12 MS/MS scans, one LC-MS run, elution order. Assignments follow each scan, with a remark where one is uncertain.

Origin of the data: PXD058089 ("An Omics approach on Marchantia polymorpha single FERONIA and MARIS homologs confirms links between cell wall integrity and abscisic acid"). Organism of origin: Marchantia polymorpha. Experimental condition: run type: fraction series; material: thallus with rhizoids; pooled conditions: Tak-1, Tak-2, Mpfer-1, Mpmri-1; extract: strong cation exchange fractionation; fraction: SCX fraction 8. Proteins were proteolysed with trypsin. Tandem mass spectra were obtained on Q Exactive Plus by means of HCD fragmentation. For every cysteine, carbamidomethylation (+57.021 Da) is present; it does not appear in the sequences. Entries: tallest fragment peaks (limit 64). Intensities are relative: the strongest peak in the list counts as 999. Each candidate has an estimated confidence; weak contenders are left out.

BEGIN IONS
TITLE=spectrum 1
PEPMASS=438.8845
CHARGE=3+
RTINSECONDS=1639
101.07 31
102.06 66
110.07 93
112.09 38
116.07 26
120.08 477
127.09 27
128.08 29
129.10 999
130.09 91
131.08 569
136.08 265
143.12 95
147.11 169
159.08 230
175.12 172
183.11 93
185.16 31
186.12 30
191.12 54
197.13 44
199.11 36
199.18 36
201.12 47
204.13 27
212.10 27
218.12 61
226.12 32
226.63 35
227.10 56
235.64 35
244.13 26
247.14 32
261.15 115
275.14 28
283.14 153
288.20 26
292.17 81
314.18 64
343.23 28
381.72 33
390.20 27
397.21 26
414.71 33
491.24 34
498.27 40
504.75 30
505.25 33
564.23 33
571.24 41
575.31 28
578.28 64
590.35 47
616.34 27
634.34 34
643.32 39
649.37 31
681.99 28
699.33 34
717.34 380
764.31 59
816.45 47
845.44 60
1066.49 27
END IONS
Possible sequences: {"SAFYKPETENK selected as M+1": "99%"}
Calculated monoisotopic mass: 1312.6299 Da | Intensity explained: 67% | Neutral mass: 1313.632 Da (M+1 peak)
Fragment annotation: y(1)-H2O 129.10; y(2)(2+) 131.08; imm(F) 120.08; y(6) 717.34; imm(Y) 136.08; b(2) 159.08; y(1) 147.11; y(2) 261.15; y(1)-NH3 130.09; int YK 292.17; imm(E) 102.06; y(9)(2+) 578.28; y(7) 845.44; int PE 227.10; int PETEN 571.24; int PE-CO 199.11; y(4) 491.24; y(6)-H2O 699.33; y(8)(2+) 13C 505.25; y(7)-NH3(2+) 414.71; y(8)(2+) 504.75; y(3) 390.20; y(2)-NH3 244.13

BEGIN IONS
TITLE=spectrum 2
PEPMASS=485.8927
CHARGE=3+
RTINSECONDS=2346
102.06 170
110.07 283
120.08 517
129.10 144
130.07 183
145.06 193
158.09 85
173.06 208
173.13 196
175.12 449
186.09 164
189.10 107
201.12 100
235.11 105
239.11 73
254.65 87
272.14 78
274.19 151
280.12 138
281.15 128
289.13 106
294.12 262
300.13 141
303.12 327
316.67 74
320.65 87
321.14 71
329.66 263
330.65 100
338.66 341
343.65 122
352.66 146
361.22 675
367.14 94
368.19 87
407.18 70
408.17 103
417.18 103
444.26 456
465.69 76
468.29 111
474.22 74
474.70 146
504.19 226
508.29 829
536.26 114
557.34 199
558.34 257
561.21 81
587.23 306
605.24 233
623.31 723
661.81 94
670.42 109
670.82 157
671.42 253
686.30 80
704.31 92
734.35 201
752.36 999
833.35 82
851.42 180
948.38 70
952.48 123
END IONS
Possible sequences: {"N[Deamidated]GGHHTVEDFSVR": "99%"}
Calculated monoisotopic mass: 1454.6539 Da | Intensity explained: 71% | Neutral mass: 1454.656 Da
Fragment annotation: y(6) 752.36; y(4) 508.29; y(5) 623.31; y(3) 361.22; imm(F) 120.08; y(1) 175.12; b(6)(2+) 303.12; b(6)-H2O 587.23; imm(H) 110.07; b(6)-H2O(2+) 294.12; b(6) 605.24; b(5) 504.19; b(2) 173.06; y(6)-H2O 734.35; int TV-CO 173.13; a(2) 145.06; y(7) 851.42; imm(E) 102.06; y(12)(2+) 670.82; y(2) 274.19; b(7)(2+) 352.66; b(9)(2+) 474.70; y(8) 952.48; b(7)-H2O(2+) 343.65; y(9)-H2O(2+) 536.26; int FS 235.11; b(8)-H2O(2+) 408.17; b(8)(2+) 417.18; int TV 201.12; y(12)-H2O(2+) 661.81; b(4) 367.14; b(7) 704.31; y(4)(2+) 254.65; y(1)-NH3 158.09; b(8) 833.35; b(7)-H2O 686.30; b(9)-H2O(2+) 465.69; int HT 239.11; b(9) 948.38

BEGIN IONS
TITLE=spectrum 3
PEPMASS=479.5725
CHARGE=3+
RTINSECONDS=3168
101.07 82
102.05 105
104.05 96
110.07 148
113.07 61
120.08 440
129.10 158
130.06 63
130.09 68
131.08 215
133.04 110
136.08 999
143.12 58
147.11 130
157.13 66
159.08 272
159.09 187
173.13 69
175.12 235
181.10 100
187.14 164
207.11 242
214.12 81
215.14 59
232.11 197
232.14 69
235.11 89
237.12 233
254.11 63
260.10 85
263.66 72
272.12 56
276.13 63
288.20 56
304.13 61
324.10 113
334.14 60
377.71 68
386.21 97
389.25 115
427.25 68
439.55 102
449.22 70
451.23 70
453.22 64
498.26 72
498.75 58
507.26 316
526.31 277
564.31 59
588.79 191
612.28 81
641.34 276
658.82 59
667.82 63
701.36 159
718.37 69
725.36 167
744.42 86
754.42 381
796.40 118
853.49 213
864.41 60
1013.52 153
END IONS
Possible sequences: {"TGTYCVIDHTLR selected as M+1": "99%"}
Calculated monoisotopic mass: 1434.6925 Da | Intensity explained: 53% | Neutral mass: 1435.696 Da (M+1 peak)
Fragment annotation: imm(Y) 136.08; y(6) 754.42; y(8)(2+) 507.26; y(4) 526.31; y(5) 641.34; b(2) 159.08; y(1) 175.12; a(2) 131.08; y(7) 853.49; y(9)(2+) 588.79; int TL-CO 187.14; y(8) 1013.52; imm(H) 110.07; y(3) 389.25; int YC 324.10; imm(C(cam)) 133.04; y(4)(2+) 263.66; y(8)-H2O(2+) 498.26; y(6)(2+) 377.71; y(7)(2+) 427.25; y(11)(2+) 667.82; int TL 215.14; y(11)-H2O(2+) 658.82; y(8)-NH3(2+) 498.75; y(2) 288.20

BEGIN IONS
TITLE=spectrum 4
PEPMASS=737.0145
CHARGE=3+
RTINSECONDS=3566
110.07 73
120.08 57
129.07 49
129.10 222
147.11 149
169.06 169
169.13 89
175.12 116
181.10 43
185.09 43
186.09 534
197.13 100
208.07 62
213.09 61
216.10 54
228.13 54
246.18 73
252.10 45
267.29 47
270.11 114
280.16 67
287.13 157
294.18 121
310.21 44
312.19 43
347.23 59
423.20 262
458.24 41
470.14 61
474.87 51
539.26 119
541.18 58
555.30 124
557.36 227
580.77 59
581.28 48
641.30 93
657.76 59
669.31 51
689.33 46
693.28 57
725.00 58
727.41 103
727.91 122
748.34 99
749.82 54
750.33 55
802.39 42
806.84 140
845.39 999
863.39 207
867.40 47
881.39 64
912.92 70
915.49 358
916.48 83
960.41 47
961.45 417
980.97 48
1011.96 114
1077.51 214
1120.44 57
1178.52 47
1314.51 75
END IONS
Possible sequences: {"GQTPVLNLAGHCDPPSGTCAR selected as M+1": "99%"}
Calculated monoisotopic mass: 2207.0212 Da | Intensity explained: 59% | Neutral mass: 2208.022 Da (M+1 peak)
Fragment annotation: y(8) 845.39; b(2) 186.09; y(18)(2+) 961.45; y(8)(2+) 423.20; y(16)(2+) 863.39; b(2)-NH3 169.06; b(3) 287.13; y(15)(2+) 806.84; y(1) 175.12; b(3)-NH3 270.11; y(19)(2+) 1011.96; int PV 197.13; y(7) 748.34; y(18)(3+) 641.30; int PV-CO 169.13; y(12) 1314.51; imm(H) 110.07; y(17)(2+) 912.92; int DP 213.09; int GHCD 470.14; y(12)(2+) 657.76; y(13)(2+) 693.28; y(10) 1120.44; y(14)(2+) 13C 750.33; int LN 228.13; y(14)(2+) 749.82; int AG 129.07; y(9) 960.41; int PVL 310.21; int PS 185.09

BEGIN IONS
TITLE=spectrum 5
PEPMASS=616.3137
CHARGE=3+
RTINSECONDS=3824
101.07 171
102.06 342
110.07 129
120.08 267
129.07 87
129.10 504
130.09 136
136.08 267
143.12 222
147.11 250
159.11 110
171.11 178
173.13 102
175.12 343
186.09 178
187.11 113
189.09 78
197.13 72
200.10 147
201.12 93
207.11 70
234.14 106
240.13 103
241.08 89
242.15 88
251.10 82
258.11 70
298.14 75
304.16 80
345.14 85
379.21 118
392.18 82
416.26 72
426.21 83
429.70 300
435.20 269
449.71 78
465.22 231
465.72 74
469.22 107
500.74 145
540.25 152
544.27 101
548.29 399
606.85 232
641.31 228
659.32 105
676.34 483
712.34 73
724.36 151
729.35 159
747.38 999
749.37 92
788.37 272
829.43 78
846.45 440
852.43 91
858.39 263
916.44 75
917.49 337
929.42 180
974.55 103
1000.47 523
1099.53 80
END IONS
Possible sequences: {"KSAQEGQEAAVAQLMER selected as M+1": "90%"}
Calculated monoisotopic mass: 1844.9051 Da | Intensity explained: 60% | Neutral mass: 1845.919 Da (M+1 peak)
Fragment annotation: y(6) 747.38; b(10) 1000.47; y(5) 676.34; y(7) 846.45; y(4) 548.29; y(1) 175.12; imm(E) 102.06; y(8) 917.49; b(8)(2+) 429.70; y(3) 435.20; b(8) 858.39; b(9)(2+) 465.22; b(13)-NH3(2+) 641.31; int AV-CO 143.12; b(9) 929.42; int GQ 186.09; int AV 171.11; imm(Q) 101.07; b(7) 729.35; int AQ 200.10; b(10)(2+) 500.74; y(5)-NH3 659.32; b(5) 544.27; int QL 242.15; b(11) 1099.53; y(2) 304.16; y(7)-NH3 829.43; int QE 258.11

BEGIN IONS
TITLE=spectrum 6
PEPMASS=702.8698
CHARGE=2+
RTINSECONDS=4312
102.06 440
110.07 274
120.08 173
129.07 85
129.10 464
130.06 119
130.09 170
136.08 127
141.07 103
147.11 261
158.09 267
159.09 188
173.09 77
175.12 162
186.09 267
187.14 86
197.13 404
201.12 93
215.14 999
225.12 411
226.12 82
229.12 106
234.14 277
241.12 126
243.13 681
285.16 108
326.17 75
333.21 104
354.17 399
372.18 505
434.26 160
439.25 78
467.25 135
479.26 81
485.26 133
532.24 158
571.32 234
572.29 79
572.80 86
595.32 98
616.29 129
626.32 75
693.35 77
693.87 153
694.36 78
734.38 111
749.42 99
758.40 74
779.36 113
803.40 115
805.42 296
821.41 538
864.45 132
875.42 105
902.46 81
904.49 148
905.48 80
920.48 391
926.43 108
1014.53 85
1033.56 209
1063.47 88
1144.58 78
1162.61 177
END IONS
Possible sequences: {"ELELVSFH[Oxidation]TVSK": "35%", "anything else": "65%"}
Neutral mass: 1403.725 Da
Fragment annotation: a(2) 215.14; b(2) 243.13; y(7) 821.41; b(3) 372.18; y(1)-H2O 129.10; a(1) 102.06; b(2)-H2O 225.12; b(3)-H2O 354.17; y(8) 920.48; y(2) 234.14; imm(H) 110.07; y(1) 147.11; y(9) 1033.56; y(10) 1162.61; imm(F) 120.08; y(1)-NH3 130.09; y(4) 434.26; precursor-H2O(2+) 693.87; b(4)-H2O 467.25; b(4) 485.26; y(7)-H2O 803.40; y(6) 734.38; y(3) 333.21; int TV 201.12; y(10)-H2O(2+) 572.80; y(8)-H2O 902.46; precursor-NH3(2+) 694.36; y(10)-H2O 1144.58

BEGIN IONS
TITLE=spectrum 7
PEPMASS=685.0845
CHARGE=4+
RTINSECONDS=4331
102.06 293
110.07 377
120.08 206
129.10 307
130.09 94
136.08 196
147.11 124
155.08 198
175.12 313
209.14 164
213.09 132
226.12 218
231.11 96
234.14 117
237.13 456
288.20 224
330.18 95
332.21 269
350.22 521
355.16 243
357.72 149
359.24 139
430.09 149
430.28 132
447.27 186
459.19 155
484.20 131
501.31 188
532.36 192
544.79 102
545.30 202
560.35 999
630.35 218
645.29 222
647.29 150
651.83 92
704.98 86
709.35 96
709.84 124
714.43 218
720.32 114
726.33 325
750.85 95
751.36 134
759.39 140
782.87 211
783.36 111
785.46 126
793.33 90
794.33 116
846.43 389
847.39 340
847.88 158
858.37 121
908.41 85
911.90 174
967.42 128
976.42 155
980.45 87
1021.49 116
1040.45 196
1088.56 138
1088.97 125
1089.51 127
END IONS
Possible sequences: {"HVLPLPGAEEEM[Oxidation]DDVNKSEEAAAIR selected as M+1": "99%"}
Calculated monoisotopic mass: 2735.3072 Da | Intensity explained: 70% | Neutral mass: 2736.309 Da (M+1 peak)
Fragment annotation: b(5) 560.35; b(3) 350.22; b(2) 237.13; y(8) 846.43; imm(H) 110.07; y(15)(2+) 847.39; y(20)(3+) 726.33; y(1) 175.12; imm(E) 102.06; b(3)-H2O 332.21; int PGAE 355.16; y(2) 288.20; b(7) 714.43; int PGA 226.12; y(6) 630.35; y(14)(2+) 782.87; int PG 155.08; y(19)(2+) 1040.45; a(5) 532.36; y(5) 501.31; b(4) 447.27; y(16)(2+) 911.90; a(2) 209.14; y(17)(2+) 976.42; b(7)(2+) 357.72; y(7) 759.39; y(3) 359.24; y(10) 1088.56; y(4) 430.28; int PGAEE 484.20; y(17)-H2O(2+) 967.42; b(8) 785.46; y(20)(2+) 1088.97; y(10)(2+) 544.79; y(13)(2+) 709.35; y(12)(2+) 651.83; b(18)-H2O(2+) 980.45

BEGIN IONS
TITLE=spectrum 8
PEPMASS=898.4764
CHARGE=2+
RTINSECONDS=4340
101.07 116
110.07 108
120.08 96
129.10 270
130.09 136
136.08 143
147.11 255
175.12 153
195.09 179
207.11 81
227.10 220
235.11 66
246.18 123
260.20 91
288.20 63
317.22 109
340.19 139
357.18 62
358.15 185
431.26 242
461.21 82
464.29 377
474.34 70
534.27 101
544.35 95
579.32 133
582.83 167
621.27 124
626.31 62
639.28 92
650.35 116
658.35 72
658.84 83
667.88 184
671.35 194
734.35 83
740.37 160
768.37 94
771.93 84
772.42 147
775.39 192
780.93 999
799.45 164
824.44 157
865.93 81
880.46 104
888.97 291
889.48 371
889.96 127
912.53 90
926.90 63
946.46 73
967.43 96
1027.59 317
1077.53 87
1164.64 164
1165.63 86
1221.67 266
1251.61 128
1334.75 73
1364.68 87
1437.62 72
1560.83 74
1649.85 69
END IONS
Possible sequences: {"FSPELGHGANAGLINAVK selected as M+1": "99%"}
Calculated monoisotopic mass: 1793.9424 Da | Intensity explained: 66% | Neutral mass: 1794.938 Da (M+1 peak)
Fragment annotation: y(16)(2+) 780.93; precursor-NH3(2+) 889.48; y(11) 1027.59; precursor-H2O(2+) 888.97; y(1)-H2O 129.10; y(13) 1221.67; y(1) 147.11; y(4) 431.26; int PE 227.10; b(16)(2+) 775.39; y(14)(2+) 667.88; int GH 195.09; y(12)(2+) 582.83; y(12) 1164.64; a(7) 740.37; y(17)(2+) 824.44; y(16)-NH3(2+) 772.42; int PEL 340.19; y(1)-NH3 130.09; b(13) 1251.61; y(2) 246.18; y(3) 317.22; imm(H) 110.07; int PELGH 534.27; imm(F) 120.08; y(5) 544.35; b(7) 768.37; b(14) 1364.68; y(16)-H2O(2+) 771.93; b(4) 461.21; a(2) 207.11; y(16) 1560.83; y(14) 1334.75; b(2) 235.11; b(13)(2+) 626.31

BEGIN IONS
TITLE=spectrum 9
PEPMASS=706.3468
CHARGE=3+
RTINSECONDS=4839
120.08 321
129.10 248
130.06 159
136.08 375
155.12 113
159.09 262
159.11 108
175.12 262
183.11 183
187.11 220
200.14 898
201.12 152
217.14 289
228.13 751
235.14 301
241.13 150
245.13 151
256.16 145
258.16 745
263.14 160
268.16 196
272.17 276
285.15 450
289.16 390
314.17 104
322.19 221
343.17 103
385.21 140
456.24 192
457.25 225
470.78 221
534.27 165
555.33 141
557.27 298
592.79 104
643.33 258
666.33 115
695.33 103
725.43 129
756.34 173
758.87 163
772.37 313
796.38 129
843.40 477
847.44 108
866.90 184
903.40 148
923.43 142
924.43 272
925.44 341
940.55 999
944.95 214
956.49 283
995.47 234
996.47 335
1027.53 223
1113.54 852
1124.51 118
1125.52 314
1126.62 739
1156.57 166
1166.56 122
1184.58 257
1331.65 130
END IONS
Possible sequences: {"NLGVTDGQFAPLFSHQDNR selected as M+1": "99%"}
Calculated monoisotopic mass: 2115.0134 Da | Intensity explained: 34% | Neutral mass: 2116.019 Da (M+1 peak)
Fragment annotation: a(2) 200.14; y(9) 1113.54; b(2) 228.13; b(3) 285.15; y(2) 289.16; imm(F) 120.08; y(9)(2+) 557.27; y(1) 175.12; y(10) 1184.58; y(17)(2+) 944.95; y(15)(2+) 866.90; y(6) 756.34; y(13)(2+) 758.87; y(7) 903.40; y(11) 1331.65; y(10)-H2O 1166.56; y(11)(2+) 666.33; y(10)(2+) 592.79

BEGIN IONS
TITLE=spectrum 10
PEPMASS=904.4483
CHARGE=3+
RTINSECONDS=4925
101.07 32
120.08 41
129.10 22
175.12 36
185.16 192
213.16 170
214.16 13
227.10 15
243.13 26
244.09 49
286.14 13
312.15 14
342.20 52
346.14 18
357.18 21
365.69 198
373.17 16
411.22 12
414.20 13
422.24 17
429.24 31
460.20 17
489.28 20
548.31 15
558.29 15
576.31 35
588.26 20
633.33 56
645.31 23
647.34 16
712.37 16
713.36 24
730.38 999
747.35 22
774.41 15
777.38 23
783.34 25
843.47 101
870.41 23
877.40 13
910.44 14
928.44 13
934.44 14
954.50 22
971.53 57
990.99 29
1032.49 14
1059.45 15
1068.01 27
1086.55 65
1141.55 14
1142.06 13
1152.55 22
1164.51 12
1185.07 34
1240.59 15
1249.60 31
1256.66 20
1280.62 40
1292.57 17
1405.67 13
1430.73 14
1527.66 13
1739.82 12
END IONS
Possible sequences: {"VLESFADDKFQSSGLDQLPGSSNLR selected as M+1": "99%"}
Calculated monoisotopic mass: 2709.3246 Da | Intensity explained: 89% | Neutral mass: 2710.323 Da (M+1 peak)
Fragment annotation: y(7) 730.38; y(7)(2+) 365.69; a(2) 185.16; b(2) 213.16; y(8) 843.47; y(10) 1086.55; y(9) 971.53; y(6) 633.33; b(3) 342.20; int DQ 244.09; imm(F) 120.08; b(11) 1280.62; y(1) 175.12; b(5) 576.31; y(22)(2+) 1185.07; imm(Q) 101.07; b(4) 429.24; y(23)(2+) 1249.60; b(18)(2+) 990.99; b(20)(2+) 1068.01; int LE 243.13; y(7)-NH3 713.36; b(16)(2+) 870.41; b(10) 1152.55; y(9)-NH3 954.50; b(14)-H2O(2+) 747.35; y(7)-NH3(2+) 357.18; y(4) 489.28; y(12) 1256.66; y(8)(2+) 422.24; b(6) 647.34; int SGLD 373.17; y(7)-H2O 712.37; b(5)-H2O 558.29; y(23)-H2O(2+) 1240.59; y(14) 1430.73; y(19)(2+) 1032.49; y(21)(2+) 1141.55; b(17)(2+) 934.44; int GLD 286.14; int GLDQ 414.20; b(8) 877.40; b(4)-H2O 411.22; b(16) 1739.82

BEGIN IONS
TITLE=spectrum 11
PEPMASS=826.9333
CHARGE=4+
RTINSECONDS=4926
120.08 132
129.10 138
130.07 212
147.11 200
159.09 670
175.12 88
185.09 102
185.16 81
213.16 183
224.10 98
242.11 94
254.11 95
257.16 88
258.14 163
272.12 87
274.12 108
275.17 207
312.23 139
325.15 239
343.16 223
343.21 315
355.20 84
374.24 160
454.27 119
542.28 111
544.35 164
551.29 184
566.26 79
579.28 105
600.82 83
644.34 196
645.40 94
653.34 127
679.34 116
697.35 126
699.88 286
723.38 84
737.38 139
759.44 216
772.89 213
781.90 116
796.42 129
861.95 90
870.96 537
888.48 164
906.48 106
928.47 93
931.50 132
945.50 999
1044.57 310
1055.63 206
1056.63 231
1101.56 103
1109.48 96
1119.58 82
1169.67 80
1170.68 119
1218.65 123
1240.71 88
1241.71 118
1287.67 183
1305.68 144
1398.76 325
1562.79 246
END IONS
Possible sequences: {"IEQAHPVGVTSVSWAPSSAPGSLVGENTGLVQK selected as M+2": "99%"}
Calculated monoisotopic mass: 3301.6943 Da | Intensity explained: 74% | Neutral mass: 3303.704 Da (M+2 peak)
Fragment annotation: y(9) 945.50; imm(W) 159.09; y(18)(2+) 870.96; y(14) 1398.76; y(10) 1044.57; y(14)(2+) 699.88; b(15) 1562.79; int APSS 343.16; y(7) 759.44; b(15)-H2O(2+) 772.89; y(2) 275.17; y(1) 147.11; b(13)-H2O(2+) 644.34; b(11)-H2O(2+) 551.29; int LV 213.16; b(13)-H2O 1287.67; y(5) 544.35; y(8) 888.48; y(2)-NH3 258.14; y(3) 374.24; b(13) 1305.68; b(14)-H2O(2+) 737.38; y(1)-H2O 129.10; b(9) 931.50; b(13)(2+) 653.34; b(12) 1218.65; int PVGVT 454.27; b(15)(2+) 781.90; int SW 274.12; y(19)(2+) 906.48; b(11)-H2O 1101.56; int PS 185.09; int PGS-H2O 224.10; int PSS-H2O 254.11; int PGS 242.11; y(9)-NH3 928.47; y(18)-H2O(2+) 861.95; y(2)-H2O 257.16; int PSS 272.12; int PGSL 355.20; b(12)-H2O(2+) 600.82; b(11) 1119.58; int LV-CO 185.16

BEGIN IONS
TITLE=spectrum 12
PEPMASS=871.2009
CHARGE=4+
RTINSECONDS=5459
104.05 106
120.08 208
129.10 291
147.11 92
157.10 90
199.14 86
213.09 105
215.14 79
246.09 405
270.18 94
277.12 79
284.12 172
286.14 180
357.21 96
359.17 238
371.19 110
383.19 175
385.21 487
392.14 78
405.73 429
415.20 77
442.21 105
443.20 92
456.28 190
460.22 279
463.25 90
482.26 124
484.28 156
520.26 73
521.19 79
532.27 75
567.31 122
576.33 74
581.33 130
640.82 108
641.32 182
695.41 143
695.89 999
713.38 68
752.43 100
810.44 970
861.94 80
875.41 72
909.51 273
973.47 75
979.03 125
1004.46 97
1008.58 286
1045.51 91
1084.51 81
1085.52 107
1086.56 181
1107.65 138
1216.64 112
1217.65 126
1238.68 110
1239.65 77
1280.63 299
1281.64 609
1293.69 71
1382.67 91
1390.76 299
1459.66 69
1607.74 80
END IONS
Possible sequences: {"VGLDVFEDEPYMKPGLGELPN[Deamidated]AVVVPHIASASK selected as M+2": "90%"}
Calculated monoisotopic mass: 3478.7694 Da | Intensity explained: 65% | Neutral mass: 3480.774 Da (M+2 peak)
Fragment annotation: y(14)(2+) 695.89; y(8) 810.44; b(4) 385.21; y(8)(2+) 405.73; y(14) 1390.76; a(2) 129.10; y(10) 1008.58; y(9) 909.51; imm(F) 120.08; a(5) 456.28; int GLD 286.14; int PN[Deamidated]AV 383.19; int PN[Deamidated]A 284.12; b(5) 484.28; y(11) 1107.65; int PN[Deamidated]AVVV 581.33; y(20)(2+) 979.03; int PN[Deamidated]AVV 482.26; int PGLGEL 567.31; b(20)-NH3(2+) 1085.52; imm(M) 104.05; int PN[Deamidated] 213.09; y(15)(2+) 752.43; b(9) 1004.46; a(4) 357.21; b(3) 270.18; y(1) 147.11; b(19)(2+) 1045.51; b(2) 157.10; y(5) 463.25; int VV 199.14; int FEDE 521.19; int FE 277.12; int FED 392.14; y(6) 576.33; int PYMK 520.26; b(8) 875.41